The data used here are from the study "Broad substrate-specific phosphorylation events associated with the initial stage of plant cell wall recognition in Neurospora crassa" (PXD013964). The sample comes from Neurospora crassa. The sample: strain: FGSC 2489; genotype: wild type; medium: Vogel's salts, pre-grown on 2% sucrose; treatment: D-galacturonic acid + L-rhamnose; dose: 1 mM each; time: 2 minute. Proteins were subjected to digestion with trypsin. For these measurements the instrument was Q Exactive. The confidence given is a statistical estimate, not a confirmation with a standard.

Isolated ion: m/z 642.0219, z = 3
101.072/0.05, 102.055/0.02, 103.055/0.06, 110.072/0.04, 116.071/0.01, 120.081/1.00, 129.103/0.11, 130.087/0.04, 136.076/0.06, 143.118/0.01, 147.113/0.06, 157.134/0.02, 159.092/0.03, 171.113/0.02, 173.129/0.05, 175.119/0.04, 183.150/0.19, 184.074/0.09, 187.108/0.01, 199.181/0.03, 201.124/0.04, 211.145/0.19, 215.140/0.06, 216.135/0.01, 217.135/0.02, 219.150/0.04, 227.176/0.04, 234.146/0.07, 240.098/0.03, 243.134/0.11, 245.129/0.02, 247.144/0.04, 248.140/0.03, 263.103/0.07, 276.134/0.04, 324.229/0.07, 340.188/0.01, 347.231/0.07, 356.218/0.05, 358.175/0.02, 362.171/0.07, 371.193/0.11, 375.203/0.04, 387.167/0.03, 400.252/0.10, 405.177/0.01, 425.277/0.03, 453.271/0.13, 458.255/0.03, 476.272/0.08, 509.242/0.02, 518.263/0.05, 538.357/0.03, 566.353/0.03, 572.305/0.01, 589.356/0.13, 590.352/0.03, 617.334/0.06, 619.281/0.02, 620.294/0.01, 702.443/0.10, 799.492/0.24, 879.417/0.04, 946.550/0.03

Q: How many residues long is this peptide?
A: It has 16 residues.

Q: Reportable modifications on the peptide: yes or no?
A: The answer is no.

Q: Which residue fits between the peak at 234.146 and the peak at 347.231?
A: Gap 113.085: leucine or isoleucine (L/I), residue mass 113.084.

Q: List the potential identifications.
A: LEQFVFDVFPLIELSK, confident

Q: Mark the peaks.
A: 101.07 -> imm Q; 102.06 -> imm E; 120.08 -> imm F; 129.10 -> y1-H2O; 130.09 -> y1-NH3; 147.11 -> y1; 173.13 -> int(LS-CO); 183.15 -> int(PL-CO); 199.18 -> int(LI-CO); 201.12 -> int(LS); 211.15 -> int(PL); 215.14 -> a2; 216.14 -> y2-H2O; 217.14 -> int(FP-CO); 219.15 -> int(FV-CO); 227.18 -> int(LI); 234.15 -> y2; 243.13 -> b2; 245.13 -> int(FP); 247.14 -> int(FV); 248.14 -> int(QF-CO); 263.10 -> int(FD); 276.13 -> int(QF); 324.23 -> int(PLI); 347.23 -> y3; 356.22 -> int(LIE); 362.17 -> int(VFD); 371.19 -> b3; 375.20 -> int(QFV); 387.17 -> int(EQF-H2O); 400.25 -> y7 2+; 405.18 -> int(EQF); 453.27 -> int(PLIE); 458.26 -> y4-H2O; 476.27 -> y4; 509.24 -> int(FVFD); 518.26 -> b4; 566.35 -> int(PLIEL); 589.36 -> y5; 617.33 -> b5; 702.44 -> y6; 799.49 -> y7; 879.42 -> b7; 946.55 -> y8

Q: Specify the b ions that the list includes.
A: b2, b3, b4, b5 and b7.

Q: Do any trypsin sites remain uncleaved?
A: No.